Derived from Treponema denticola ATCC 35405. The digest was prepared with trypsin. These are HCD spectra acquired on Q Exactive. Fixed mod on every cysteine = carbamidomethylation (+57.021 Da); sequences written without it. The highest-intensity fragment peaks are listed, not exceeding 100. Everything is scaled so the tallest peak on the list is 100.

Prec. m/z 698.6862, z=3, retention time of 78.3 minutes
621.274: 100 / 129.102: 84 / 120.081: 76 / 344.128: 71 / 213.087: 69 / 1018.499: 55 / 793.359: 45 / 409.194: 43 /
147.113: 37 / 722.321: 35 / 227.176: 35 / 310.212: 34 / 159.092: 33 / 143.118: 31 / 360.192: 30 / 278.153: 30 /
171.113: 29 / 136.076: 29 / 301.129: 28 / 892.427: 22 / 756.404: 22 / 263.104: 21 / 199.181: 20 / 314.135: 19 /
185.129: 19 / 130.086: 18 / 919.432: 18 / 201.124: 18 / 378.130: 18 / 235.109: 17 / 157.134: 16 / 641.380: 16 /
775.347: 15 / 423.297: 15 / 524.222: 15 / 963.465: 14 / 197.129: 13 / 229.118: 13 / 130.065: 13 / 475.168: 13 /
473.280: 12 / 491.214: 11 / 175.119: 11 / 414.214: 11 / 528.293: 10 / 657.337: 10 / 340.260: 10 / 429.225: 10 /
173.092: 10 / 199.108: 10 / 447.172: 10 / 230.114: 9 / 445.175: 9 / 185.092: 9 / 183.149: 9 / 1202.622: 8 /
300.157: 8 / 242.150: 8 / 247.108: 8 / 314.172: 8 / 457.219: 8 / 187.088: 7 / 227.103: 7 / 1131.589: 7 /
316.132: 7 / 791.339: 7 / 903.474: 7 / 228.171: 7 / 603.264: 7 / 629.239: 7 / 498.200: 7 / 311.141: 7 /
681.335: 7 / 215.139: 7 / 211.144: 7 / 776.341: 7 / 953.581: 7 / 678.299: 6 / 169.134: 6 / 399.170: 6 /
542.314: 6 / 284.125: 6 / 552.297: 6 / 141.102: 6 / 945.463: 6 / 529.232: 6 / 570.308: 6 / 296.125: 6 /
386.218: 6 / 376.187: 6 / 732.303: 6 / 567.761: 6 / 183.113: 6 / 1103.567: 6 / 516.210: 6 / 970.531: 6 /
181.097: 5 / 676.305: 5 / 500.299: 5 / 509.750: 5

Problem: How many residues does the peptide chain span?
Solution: Number of residues: 19.

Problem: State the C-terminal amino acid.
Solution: K = lysine.

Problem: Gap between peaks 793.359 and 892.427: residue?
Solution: A residue mass of 99.068, that of valine (V), matches the observed gap of 99.068.

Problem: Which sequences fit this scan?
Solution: VKGGWLDFDIAVATPDMMK, 0.99

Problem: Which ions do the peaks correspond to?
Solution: y1 147.113; y2 278.153; y3 409.194; y4 524.222; y5 621.274; y5^2 311.141; y6 722.321; y7 793.359; y8 892.427; y9 963.465; b2 228.171; b5 528.293; b6 641.380; b7 756.404; b8 903.474; b9 1018.499; b9^2 509.750; b10 1131.589; b11 1202.622; y1-H2O 129.102; y1-NH3 130.086; y5-H2O 603.264; y7-H2O 775.347; b2-NH3 211.144; a5 500.299; int. AVA 242.150; int. TPD-H2O 296.125; int. DIA 300.157; int. GGW 301.129; int. TPD 314.135; int. PDM 344.128; int. LDF 376.187; int. DFD 378.130; int. GGWL 414.214; int. KGGW 429.225; int. TPDM 445.175; int. PDMM 475.168; int. LDFD 491.214; imm. F 120.081; imm. W 159.092

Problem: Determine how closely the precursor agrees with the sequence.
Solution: The m/z should be 698.6848 in theory, so the error is +2.0 ppm.

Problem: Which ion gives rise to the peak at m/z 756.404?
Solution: m/z: 756.404 | Ion: b7 | Description: the first 7 residues (VKGGWLD), charge 1+

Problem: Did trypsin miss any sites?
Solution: 1, located after K2.